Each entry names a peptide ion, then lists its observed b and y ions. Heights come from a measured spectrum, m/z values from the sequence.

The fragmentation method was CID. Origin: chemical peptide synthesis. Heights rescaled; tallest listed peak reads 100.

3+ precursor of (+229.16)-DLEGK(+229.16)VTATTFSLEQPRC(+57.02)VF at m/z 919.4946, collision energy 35
```
(345.1971, 25) = b1
(458.2812, 11) = b2
(468.2238, 1) = y7^2
(501.3052, 24) = b5^2
(524.7659, 1) = y8^2
(550.8394, 27) = b6^2
(568.2819, 4) = y9^2
(581.2864, 3) = y4
(587.3238, 38) = b3
(601.3633, 38) = b7^2
(636.8818, 34) = b8^2
(644.3453, 8) = b4
(678.3392, 72) = y5
(687.4056, 28) = b9^2
(737.9295, 49) = b10^2
(742.8638, 4) = y12^2
(778.3823, 27) = y13^2
(806.3978, 46) = y6
(811.4637, 44) = b11^2
(828.9061, 8) = y14^2
(854.9797, 41) = b12^2
(878.4404, 6) = y15^2
(911.5217, 5) = b13^2
(935.4404, 29) = y7
(976.0430, 100) = b14^2
(1001.6031, 4) = b5
(1040.0724, 80) = b15^2
(1048.5244, 18) = y8
(1057.0693, 3) = y16^2
(1085.5801, 37) = y17^2
(1088.5988, 5) = b16^2
(1100.6716, 6) = b6
(1135.5564, 38) = y9
(1150.1013, 13) = y18^2
(1166.6493, 5) = b17^2
(1201.7192, 6) = b7
(1206.6433, 46) = y19^2
(1246.6646, 5) = b18^2
(1272.7563, 4) = b8
(1282.6249, 30) = y10
(1373.8041, 1) = b9
(1383.6726, 16) = y11
(1484.7202, 16) = y12
(1555.7573, 9) = y13
(1656.8051, 13) = y14
(1755.8734, 4) = y15
```

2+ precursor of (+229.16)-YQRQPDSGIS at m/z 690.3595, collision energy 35
```
(393.2336, 3) = b1
(451.7559, 2) = b5^2
(509.2694, 100) = b6^2
(521.2921, 4) = b2
(552.7854, 8) = b7^2
(575.2672, 4) = y6
(581.2961, 39) = b8^2
(637.8382, 31) = b9^2
(677.3932, 4) = b3
(805.4518, 5) = b4
(859.4268, 3) = y8
(987.4854, 3) = y9
(1017.5315, 1) = b6
(1161.5850, 5) = b8
```

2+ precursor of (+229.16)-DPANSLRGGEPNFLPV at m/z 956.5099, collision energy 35
```
(345.1971, 9) = b1
(613.8200, 8) = b10^2
(627.3300, 1) = b4
(686.3872, 2) = y6
(719.3678, 12) = b12^2
(784.4150, 2) = y15^2
(792.9020, 48) = b13^2
(827.4460, 3) = b6
(849.4441, 100) = b14^2
(897.9705, 4) = b15^2
(983.5472, 1) = b7
(1198.6578, 1) = y11
(1226.6327, 8) = b10
(1285.6899, 1) = y12
(1567.8228, 16) = y15
(1584.7968, 1) = b13
(1697.8809, 6) = b14
```

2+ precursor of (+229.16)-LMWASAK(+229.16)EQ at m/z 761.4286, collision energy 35
```
(343.2543, 20) = b1
(474.2948, 21) = b2
(623.8727, 27) = b7^2
(633.3769, 8) = y3
(660.3741, 18) = b3
(688.3940, 100) = b8^2
(704.4140, 10) = y4
(731.4112, 33) = b4
(791.4460, 22) = y5
(818.4432, 7) = b5
(862.4832, 24) = y6
(889.4803, 11) = b6
(1048.5625, 28) = y7
(1179.6029, 26) = y8
(1375.7808, 1) = b8
```